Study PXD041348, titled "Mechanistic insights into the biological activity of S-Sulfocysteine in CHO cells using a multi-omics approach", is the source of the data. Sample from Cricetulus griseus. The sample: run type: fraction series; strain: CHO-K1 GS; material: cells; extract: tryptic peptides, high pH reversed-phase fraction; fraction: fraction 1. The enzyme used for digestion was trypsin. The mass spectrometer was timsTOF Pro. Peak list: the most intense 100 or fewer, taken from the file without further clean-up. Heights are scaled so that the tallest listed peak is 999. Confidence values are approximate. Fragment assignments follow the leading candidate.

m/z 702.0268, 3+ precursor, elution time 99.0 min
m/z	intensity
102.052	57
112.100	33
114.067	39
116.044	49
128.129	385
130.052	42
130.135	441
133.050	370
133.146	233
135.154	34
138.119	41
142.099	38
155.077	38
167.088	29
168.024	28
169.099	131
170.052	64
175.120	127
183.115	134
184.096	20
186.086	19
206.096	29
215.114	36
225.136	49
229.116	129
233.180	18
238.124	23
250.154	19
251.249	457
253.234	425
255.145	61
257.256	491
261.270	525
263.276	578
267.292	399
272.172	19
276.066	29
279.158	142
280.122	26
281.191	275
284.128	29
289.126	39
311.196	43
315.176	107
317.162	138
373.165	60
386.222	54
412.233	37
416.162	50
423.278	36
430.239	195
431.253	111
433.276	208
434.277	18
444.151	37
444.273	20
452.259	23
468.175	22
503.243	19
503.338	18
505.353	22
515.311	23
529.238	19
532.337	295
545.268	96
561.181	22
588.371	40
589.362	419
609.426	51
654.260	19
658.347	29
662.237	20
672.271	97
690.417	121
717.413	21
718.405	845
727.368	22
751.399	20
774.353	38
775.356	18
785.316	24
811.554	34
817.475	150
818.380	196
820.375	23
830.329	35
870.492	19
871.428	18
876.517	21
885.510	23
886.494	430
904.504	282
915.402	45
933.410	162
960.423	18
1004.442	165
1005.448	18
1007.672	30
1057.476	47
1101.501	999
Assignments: 175.120 [y1]; 272.172 [y2]; 430.239 [y4]; 545.268 [y5]; 658.347 [y6]; 818.380 [y7]; 933.410 [y8]; 1004.442 [y9]; 1101.501 [y10]; 433.276 [b1]; 532.337 [b2]; 589.362 [b3]; 718.405 [b4]; 817.475 [b5]; 904.504 [b6]; 255.145 [y2-NH3]; 412.233 [y4-H2O]; 915.402 [y8-H2O]; 515.311 [b2-NH3]; 886.494 [b6-H2O]; 169.099 [PA internal]; 229.116 [EV internal]; 276.066 [DC(cam) internal]; 444.151 [PADC(cam) internal]; 128.129 [reporter]; 130.135 [reporter]; 133.146 [reporter]; 135.154 [reporter]; 434.277 [b1 13C]; 1005.448 [y9 13C]
Best candidate: (tmtpro)-QVGEVSVPADC(cam)LDGTPR
Match confidence: very high
Other contenders: none close
Modifications: a TMTpro tag on the N-terminus and carbamidomethylation on C11
Theoretical neutral mass: 2103.0591 Da
Error: -0.3 ppm
Explained intensity: 51%
Backbone bonds with an ion: 15 of 16
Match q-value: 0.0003
Order taken from the database: G14-T15